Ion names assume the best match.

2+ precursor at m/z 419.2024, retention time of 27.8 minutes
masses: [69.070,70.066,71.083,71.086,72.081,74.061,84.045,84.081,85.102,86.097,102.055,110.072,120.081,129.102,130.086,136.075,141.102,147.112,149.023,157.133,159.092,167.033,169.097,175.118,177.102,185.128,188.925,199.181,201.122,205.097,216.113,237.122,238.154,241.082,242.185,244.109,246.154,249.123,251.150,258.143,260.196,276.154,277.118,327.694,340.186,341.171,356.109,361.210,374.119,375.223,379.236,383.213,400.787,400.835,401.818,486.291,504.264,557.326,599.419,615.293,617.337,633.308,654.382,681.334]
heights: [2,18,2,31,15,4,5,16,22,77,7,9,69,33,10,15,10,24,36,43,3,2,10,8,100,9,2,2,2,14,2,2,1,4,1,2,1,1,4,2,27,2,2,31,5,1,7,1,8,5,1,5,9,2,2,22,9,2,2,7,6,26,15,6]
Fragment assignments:
m/z 147.112: y1 +K
m/z 260.196: y2 +I
m/z 375.223: y3 +D
m/z 504.264: y4 +E
m/z 633.308: y5 +E
m/z 205.097: b2 +GF
m/z 129.102: y1-H2O
m/z 130.086: y1-NH3
m/z 242.185: y2-H2O
m/z 615.293: y5-H2O
m/z 177.102: a2
m/z 249.123: int. FE-CO
m/z 277.118: int. FE
m/z 356.109: int. EED-H2O
m/z 374.119: int. EED
m/z 84.045: imm(E-H2O)
m/z 84.081: imm(K-NH3)
m/z 86.097: imm(L/I)
m/z 102.055: imm(E)
m/z 120.081: imm(F)
Sequence: GFEEDIK
Assignment confidence: secure, 99%
Theoretical neutral mass: 836.3916 Da
Mass error: -1.6 ppm
Explained intensity: 55%
Cleavages seen: 5 of 6
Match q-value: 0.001
Observed mass: 836.390 Da
Order not shown by the fragments: G1-F2

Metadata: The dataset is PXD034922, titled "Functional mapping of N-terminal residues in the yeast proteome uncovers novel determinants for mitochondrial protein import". The sample material stems from Saccharomyces cerevisiae. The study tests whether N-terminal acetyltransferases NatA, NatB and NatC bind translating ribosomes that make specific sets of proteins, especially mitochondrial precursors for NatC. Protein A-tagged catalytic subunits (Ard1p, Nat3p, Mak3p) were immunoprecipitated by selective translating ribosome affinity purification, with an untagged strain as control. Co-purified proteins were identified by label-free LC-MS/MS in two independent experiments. Conditions of this sample: strain: BY4741; material: cells; genotype: ARD1-protein A tagged; treatment: bait Ard1p (NatA); extract: IgG affinity purification of translating ribosomes (sel-TRAP). Proteins were digested with trypsin. Fragmentation by HCD; spectra measured on Q Exactive.